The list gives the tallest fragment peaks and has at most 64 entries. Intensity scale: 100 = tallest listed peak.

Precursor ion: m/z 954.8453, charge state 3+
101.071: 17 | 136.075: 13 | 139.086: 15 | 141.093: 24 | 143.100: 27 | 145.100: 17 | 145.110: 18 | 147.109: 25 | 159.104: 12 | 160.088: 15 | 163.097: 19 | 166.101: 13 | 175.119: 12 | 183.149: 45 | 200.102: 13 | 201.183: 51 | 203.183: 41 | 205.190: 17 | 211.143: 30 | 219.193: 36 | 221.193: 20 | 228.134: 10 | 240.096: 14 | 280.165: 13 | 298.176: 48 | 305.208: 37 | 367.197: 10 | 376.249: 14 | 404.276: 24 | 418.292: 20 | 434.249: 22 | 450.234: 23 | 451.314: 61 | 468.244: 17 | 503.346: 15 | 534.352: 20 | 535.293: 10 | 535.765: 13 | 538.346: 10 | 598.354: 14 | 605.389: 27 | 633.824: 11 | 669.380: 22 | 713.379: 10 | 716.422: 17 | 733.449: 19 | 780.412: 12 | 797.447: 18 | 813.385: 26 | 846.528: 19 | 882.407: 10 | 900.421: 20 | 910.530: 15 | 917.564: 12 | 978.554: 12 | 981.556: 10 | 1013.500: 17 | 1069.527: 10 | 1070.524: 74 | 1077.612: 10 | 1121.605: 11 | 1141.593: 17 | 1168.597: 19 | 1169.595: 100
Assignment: [iTRAQ8plex]-ETYN[Deamidated]SLGVPISSTVQAIQAM[Oxidation]K[iTRAQ8plex], confident
Modifications: an iTRAQ 8-plex tag on the N-terminus, deamidation on N4, oxidation on M20 and an iTRAQ 8-plex tag on K21; Calculated monoisotopic mass: 2861.5306 Da; Error: -5.8 ppm; Matched intensity: 48%; Bonds covered: 13 of 20; Protein: Allophycocyanin beta subunit (apcB, B0JRU8); Protein positions: 114-134; Organism: Microcystis aeruginosa; Residues whose order the peaks leave open: Y3-N4, P9-Q15
Identified fragments: b8 1169.595 | b7 1070.524 | y1 451.314 | int(PIS) 298.176 | cleaved tag 305.208 | y3-CH4SO 605.389 | b4 813.385 | y3 669.380 | b1 434.249 | y2-CH4SO 534.352 | b5 900.421 | y4-CH4SO 733.449 | y5-CH4SO 846.528 | y4 797.447 | b6 1013.500 | a8 1141.593 | imm Q 101.071 | y5 910.530 | y2 598.354 | int(PIS-H2O) 280.165 | imm Y 136.075 | y4-NH3 780.412 | y6-CH4SO 917.564 | b2 535.293 | b5-H2O 882.407 | y6 981.556

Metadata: The sample analysed here came from Microcystis aeruginosa. The sample: strain: FACHB-905; material: cells; medium: BG-11 with varied phosphorus; time: 7 days; mixed conditions: phosphorus 5.4 mg/L (2 replicates), 0.054 mg/L (3 replicates), 0 mg/L (3 replicates); fraction: SCX fraction 7. Protease for the digest: trypsin. Acquired on Q Exactive HF with HCD.